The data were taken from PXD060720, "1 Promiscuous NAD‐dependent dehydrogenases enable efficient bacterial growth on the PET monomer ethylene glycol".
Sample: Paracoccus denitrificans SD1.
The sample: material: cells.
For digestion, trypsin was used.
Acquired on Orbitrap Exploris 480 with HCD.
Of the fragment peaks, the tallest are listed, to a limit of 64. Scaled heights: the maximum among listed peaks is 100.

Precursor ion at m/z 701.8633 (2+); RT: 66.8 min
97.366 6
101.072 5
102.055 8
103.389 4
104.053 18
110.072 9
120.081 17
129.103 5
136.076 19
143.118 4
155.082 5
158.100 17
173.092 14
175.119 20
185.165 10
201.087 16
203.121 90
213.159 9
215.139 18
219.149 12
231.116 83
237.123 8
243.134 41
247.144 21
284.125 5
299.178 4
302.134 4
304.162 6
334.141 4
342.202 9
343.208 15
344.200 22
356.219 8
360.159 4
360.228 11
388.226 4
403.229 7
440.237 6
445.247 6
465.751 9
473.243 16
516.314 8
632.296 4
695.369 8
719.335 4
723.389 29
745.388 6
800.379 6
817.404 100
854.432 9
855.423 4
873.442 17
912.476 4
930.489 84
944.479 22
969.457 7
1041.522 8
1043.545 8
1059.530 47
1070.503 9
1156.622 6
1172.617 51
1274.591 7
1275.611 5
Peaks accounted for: E immonium (102.055); M immonium (104.053); y1 (175.119); internal VL-CO (185.165); a2 (203.121); internal VL (213.159); internal LE-CO (215.139); b2 (231.116); internal LE (243.134); y2 (304.162); internal VLE (342.202); b3 (344.200); internal LEL (356.219); y3 (403.229); a4 (445.247); y8++ (465.751); b4 (473.243); y4 (516.314); y7-NH3 (800.379); y7 (817.404); y8-H2O (912.476); y8 (930.489); y9-H2O (1041.522); y9 (1059.530); y10 (1172.617)
Proposed peptide: MVLELDGEIVER (almost certain)
Modifications: none; Error: -3.8 ppm; Bonds covered: 8 of 11; From protein: NADH-quinone oxidoreductase subunit D (nuoD, A1B495); Protein positions: 44-55; Taxon: Paracoccus denitrificans; Order not fixed by the main ion series: M1-V2, D6-E8
Probably mixed in: AETYSLYGFTDMPSVHQR, charge 3, m/z 701.33; its peaks: b2 (201.087); b3 (302.134); y3 (440.237); y6 (723.389); y7 (854.432); y8 (969.457); y9 (1070.503); y11 (1274.591)